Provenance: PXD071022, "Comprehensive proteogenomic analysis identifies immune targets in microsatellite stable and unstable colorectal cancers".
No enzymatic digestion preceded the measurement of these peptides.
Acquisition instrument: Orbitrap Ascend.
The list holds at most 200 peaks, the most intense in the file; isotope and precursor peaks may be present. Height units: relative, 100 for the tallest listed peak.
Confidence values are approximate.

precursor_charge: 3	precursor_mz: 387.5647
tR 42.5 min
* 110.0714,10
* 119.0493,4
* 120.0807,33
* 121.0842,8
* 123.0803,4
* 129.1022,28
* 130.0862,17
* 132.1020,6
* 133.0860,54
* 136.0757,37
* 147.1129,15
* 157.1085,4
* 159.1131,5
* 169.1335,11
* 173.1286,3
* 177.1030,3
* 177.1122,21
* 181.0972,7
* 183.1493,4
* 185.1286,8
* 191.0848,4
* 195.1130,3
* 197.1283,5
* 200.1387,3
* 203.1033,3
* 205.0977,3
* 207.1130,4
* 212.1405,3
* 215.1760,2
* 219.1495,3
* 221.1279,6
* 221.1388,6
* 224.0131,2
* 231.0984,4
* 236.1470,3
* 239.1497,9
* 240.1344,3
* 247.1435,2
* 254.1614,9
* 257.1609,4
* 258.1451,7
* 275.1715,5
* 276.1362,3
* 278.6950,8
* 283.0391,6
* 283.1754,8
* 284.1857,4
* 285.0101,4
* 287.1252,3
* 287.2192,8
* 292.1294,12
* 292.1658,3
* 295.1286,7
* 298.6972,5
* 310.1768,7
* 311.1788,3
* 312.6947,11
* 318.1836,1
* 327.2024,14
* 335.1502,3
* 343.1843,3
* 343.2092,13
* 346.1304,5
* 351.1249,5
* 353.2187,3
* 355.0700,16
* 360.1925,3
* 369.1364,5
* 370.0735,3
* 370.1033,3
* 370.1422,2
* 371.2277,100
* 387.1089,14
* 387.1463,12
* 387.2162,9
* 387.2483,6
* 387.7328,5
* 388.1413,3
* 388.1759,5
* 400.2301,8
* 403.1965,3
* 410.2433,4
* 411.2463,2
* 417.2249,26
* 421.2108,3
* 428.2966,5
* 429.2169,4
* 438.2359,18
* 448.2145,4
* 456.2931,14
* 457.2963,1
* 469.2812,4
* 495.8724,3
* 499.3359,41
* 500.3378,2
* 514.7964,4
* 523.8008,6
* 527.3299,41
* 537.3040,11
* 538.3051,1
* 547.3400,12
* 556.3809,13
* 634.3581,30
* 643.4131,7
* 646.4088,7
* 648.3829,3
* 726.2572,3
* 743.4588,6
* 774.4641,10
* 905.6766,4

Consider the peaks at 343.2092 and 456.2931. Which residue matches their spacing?
That is a gap of 113.0839, so it matches leucine or isoleucine (L/I) (residue mass 113.0841).

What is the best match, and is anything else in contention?
SVRLAPVYQK
ID confidence: high, 99%

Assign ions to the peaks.
y1-H2O 129.1022 | y1-NH3 130.0862 | imm. Y 136.0757 | y1 147.1129 | a2 159.1131 | y2-H2O 257.1609 | y2-NH3 258.1451 | y2 275.1715 | b6++ 312.6947 | b3 343.2092 | int. PVY 360.1925 | y3-NH3 421.2108 | a4 428.2966 | y3 438.2359 | b4 456.2931 | b4 13C 457.2963 | a5 499.3359 | a5 13C 500.3378 | b5 527.3299 | y4 537.3040 | y4 13C 538.3051 | y5 634.3581

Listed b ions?
b3, b4, b5 and b6.

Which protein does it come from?
Transforming growth factor-beta-induced protein ig-h3 (TGFBI, Q15582), residues 667 to 676.

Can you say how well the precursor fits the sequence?
Since the calculated m/z is 387.5644, the error works out to +0.8 ppm.

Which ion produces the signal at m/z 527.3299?
Identity of m/z 527.3299: b5 - the first 5 residues (SVRLA), charge 1+.